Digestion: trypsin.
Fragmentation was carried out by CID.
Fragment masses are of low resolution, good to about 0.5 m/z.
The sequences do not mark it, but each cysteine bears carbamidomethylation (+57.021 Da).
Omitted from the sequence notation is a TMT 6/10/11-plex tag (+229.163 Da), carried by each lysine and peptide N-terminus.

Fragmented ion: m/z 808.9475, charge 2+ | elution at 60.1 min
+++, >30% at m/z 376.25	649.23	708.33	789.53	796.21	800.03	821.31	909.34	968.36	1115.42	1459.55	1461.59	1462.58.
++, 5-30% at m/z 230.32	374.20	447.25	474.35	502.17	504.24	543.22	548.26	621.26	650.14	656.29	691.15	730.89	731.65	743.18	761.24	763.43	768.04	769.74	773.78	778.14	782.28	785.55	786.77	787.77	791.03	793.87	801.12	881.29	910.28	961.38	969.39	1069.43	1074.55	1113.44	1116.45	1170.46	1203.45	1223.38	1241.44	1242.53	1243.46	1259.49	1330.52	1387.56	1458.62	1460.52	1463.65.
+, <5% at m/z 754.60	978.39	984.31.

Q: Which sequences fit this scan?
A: GSQFFICTAK
Estimated confidence: almost certain, 99%

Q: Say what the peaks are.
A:
376.25 y1
447.25 y2
548.26 y3
708.33 y4
821.31 y5
968.36 y6
1115.42 y7
1243.46 y8
1330.52 y9
374.20 b2
502.17 b3
649.23 b4
796.21 b5
909.34 b6
1069.43 b7
1170.46 b8
1241.44 b9
778.14 b5-18
1223.38 b9-18
621.26 a4
800.03 precursor-18^2
650.14 b4+i
910.28 b6+i
969.39 y6+i
1116.45 y7+i
1242.53 b9+i

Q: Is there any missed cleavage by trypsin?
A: No missed sites.

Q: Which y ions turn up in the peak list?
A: y1, y2, y3, y4, y5, y6, y7, y8 and y9.

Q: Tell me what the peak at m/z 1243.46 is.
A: For m/z 1243.46, the assignment is y8: the last 8 residues (QFFICTAK), charge 1+.